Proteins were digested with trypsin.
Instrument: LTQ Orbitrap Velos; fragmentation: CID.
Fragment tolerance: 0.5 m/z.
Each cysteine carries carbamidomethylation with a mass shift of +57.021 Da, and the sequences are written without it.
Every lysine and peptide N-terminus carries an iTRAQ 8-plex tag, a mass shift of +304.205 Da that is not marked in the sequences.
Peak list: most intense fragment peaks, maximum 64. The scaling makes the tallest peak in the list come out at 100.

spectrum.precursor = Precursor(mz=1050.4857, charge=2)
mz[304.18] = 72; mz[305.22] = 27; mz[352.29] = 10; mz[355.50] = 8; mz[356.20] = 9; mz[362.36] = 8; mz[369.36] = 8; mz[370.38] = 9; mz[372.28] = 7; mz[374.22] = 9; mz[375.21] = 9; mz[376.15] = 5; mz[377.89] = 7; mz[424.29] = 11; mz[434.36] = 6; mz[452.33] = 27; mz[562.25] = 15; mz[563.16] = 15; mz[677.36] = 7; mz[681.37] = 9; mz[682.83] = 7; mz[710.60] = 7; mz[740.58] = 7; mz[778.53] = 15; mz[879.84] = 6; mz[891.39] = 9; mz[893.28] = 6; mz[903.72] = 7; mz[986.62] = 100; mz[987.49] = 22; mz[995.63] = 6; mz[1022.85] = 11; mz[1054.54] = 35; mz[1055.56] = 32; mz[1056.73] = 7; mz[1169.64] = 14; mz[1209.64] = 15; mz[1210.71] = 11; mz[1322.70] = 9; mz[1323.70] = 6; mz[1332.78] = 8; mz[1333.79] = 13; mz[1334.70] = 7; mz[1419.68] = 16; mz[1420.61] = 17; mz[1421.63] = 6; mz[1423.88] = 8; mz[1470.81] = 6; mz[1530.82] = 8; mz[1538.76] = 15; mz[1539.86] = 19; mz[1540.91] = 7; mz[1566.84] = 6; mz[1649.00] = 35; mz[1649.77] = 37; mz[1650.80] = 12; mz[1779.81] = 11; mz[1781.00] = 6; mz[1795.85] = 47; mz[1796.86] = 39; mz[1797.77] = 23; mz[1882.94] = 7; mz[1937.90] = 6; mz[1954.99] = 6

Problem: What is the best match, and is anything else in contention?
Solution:
* FTQSYDYLTDEEER (0.99)

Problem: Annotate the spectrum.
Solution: 304.18 = y2, 1649.00 = y13, 1054.54 = y8, 452.33 = b1, 1420.61 = y11+i, 1419.68 = y11, 1209.64 = b7, 562.25 = y4, 1538.76 = b10, 778.53 = y6, 1169.64 = y9, 1779.81 = b12-NH3, 424.29 = a1, 1210.71 = b7+i, 891.39 = y7, 1322.70 = b8, 681.37 = b3, 1332.78 = y10, 1423.88 = b9, 1530.82 = y12-NH3, 740.58 = a4, 710.60 = y11²⁺, 677.36 = y5, 1323.70 = b8+i, 1781.00 = b12-NH3+i

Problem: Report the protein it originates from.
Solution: RUN domain-containing protein 3A (Rundc3a, A6HJI8, Rattus norvegicus), residues 207 to 220 (not unique: other genes encoding it, 1).

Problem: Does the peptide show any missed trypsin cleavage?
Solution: None were missed.

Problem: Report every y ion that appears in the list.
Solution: y2, y4, y5, y6, y7, y8, y9, y10, y11 and y13.

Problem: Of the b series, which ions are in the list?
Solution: b1, b3, b7, b8, b9 and b10.